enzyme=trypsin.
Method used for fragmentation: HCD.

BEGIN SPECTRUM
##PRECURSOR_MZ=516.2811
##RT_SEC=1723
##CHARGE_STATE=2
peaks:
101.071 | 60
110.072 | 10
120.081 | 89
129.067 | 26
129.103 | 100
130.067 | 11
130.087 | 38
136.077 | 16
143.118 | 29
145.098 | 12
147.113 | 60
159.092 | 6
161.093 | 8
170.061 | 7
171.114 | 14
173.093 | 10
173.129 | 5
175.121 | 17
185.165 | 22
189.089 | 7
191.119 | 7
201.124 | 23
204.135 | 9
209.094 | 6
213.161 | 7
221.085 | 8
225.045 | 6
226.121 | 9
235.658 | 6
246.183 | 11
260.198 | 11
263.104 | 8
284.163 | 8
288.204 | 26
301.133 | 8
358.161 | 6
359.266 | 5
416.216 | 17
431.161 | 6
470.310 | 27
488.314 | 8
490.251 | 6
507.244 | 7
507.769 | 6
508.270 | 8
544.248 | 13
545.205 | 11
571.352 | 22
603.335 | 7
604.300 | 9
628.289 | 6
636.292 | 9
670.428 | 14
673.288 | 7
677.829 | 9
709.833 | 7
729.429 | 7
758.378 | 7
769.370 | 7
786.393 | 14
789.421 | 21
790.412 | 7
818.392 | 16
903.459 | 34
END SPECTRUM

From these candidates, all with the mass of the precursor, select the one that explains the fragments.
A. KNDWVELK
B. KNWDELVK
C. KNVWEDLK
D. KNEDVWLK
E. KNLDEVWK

Final answer: B, KNWDELVK.

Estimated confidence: secure
Ions assigned:
- 129.103: y1-H2O
- 130.087: y1-NH3
- 147.113: y1
- 159.092: imm. W
- 226.121: b2-NH3
- 246.183: y2
- 358.161: internal DEL
- 359.266: y3
- 431.161: internal WDE
- 488.314: y4
- 507.769: p-NH3^2
- 508.270: p-NH3^2+i
- 544.248: b4
- 545.205: internal NWDE
- 603.335: y5
- 673.288: b5
- 786.393: b6
- 789.421: y6
- 903.459: y7